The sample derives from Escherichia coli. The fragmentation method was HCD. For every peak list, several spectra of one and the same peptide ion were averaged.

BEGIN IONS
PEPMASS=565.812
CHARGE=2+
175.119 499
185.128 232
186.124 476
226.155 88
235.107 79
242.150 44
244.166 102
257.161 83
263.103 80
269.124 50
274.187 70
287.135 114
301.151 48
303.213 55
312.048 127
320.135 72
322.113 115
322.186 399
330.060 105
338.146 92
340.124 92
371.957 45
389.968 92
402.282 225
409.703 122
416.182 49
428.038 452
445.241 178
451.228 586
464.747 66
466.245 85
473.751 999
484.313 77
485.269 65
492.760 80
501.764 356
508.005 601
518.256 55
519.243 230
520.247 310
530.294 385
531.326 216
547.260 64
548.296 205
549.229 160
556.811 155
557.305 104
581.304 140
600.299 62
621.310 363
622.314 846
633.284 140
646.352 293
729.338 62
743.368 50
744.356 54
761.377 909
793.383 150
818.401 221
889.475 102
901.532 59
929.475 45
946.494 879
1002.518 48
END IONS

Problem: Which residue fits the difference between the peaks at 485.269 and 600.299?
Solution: Measured gap 115.030 versus residue mass 115.027: a match to aspartate (D).

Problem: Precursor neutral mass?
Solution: 1129.609 Da, obtained as 2 × (m/z − 1.00728).

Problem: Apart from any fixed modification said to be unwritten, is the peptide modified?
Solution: No, none.

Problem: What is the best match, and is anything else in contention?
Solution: ALGKDDEVRK 99%

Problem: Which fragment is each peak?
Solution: b2 185.128; b3 242.150; internal GKD 301.151; y2 303.213; y3 402.282; internal GKDD 416.182; y7 2+ 445.241; y8-H2O 2+ 464.747; y8 2+ 473.751; b5 485.269; b9 2+ 492.760; y9 2+ 530.294; y4 531.326; p-H2O 2+ 556.811; p-H2O 2+ 13C 557.305; b6 600.299; y5 646.352; b7 729.338; y6-H2O 743.368; y6-NH3 744.356; y6 761.377; y7 889.475; y8-NH3 929.475; y8 946.494

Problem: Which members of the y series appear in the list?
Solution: y2, y3, y4, y5, y6, y7, y8 and y9.

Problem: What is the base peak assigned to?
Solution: The peak at m/z 473.751 is assigned to y8 2+, which represents the last 8 residues (GKDDEVRK), charge 2+.